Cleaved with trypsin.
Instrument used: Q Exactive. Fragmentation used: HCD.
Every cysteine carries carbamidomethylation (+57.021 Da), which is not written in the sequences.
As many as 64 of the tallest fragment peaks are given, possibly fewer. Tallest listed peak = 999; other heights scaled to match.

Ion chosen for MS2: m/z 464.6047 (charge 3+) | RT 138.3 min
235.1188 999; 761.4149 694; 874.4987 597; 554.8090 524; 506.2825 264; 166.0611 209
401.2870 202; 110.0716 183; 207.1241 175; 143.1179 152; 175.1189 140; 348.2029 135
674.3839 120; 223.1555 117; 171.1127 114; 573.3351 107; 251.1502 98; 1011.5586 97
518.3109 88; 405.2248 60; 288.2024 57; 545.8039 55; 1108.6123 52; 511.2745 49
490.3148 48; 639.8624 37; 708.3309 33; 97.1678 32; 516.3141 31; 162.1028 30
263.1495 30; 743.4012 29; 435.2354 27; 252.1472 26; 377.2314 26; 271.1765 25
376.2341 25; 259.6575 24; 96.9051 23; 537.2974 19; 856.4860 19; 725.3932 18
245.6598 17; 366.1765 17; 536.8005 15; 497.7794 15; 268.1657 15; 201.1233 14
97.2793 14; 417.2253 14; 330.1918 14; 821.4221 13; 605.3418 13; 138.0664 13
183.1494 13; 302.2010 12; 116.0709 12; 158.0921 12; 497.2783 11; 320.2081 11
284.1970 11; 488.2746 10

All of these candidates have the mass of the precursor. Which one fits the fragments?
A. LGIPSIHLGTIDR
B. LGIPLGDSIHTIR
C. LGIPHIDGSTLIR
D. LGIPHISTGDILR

It's D: LGIPHISTGDILR.

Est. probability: 99%
What each peak is: int PH 235.1188; y7 761.4149; y8 874.4987; y10^2+ 554.8090; y9^2+ 506.2825; y3 401.2870; H immonium 110.0716; int PH-28 207.1241; a2 143.1179; y1 175.1189; int IPH 348.2029; y6 674.3839; int HI-28 223.1555; b2 171.1127; y5 573.3351; int HI 251.1502; y9 1011.5586; b5 518.3109; int GIPH 405.2248; y2 288.2024; y10-18^2+ 545.8039; y10 1108.6123; a5 490.3148; y12^2+ 639.8624; y4 516.3141; y7-18 743.4012; int PHIS 435.2354; y2-17 271.1765; b5^2+ 259.6575; y8-18 856.4860; int GIP 268.1657; int IS 201.1233; y1-17 158.0921; y9-18^2+ 497.2783; b3 284.1970